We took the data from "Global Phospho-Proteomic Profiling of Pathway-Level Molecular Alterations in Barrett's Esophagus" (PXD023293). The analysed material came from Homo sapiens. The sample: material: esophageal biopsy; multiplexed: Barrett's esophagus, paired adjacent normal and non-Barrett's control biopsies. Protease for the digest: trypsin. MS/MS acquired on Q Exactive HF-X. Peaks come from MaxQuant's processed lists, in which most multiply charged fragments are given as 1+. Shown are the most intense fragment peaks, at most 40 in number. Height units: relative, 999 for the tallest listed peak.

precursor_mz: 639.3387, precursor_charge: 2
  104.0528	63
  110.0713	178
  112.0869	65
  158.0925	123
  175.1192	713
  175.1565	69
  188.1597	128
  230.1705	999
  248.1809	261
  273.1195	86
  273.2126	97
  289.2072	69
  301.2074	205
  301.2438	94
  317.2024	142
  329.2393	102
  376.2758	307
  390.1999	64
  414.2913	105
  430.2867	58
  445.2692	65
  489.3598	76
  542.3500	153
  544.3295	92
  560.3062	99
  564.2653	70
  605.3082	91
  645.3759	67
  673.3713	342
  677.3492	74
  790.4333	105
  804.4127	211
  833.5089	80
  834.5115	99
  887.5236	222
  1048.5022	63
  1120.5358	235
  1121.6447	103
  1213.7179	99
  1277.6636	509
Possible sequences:
1. [TMT6plex]-SINEMLADR	0.99
Mods: a TMT 6/10/11-plex tag on the N-terminus
Molecular formula: C50[13C]4H93N14[15N]O18S
Calculated monoisotopic mass: 1276.6648 Da
Precursor mass error: -1.5 ppm
Explained intensity: 46%
Cleavages seen: 6 of 8
Species: Homo sapiens
Measured neutral mass: 1276.663 Da
Stretches of unproven order: L6-D8
Peaks accounted for: 175.1192 (y1); 605.3082 (y5); 317.2024 (b1); 430.2867 (b2); 544.3295 (b3); 673.3713 (b4); 804.4127 (b5); 158.0925 (y1-NH3); 273.1195 (y2-NH3); 289.2072 (a1); 645.3759 (a4); 104.0528 (imm M); 112.0869 (imm R-NH3); 230.1705 (cleaved tag)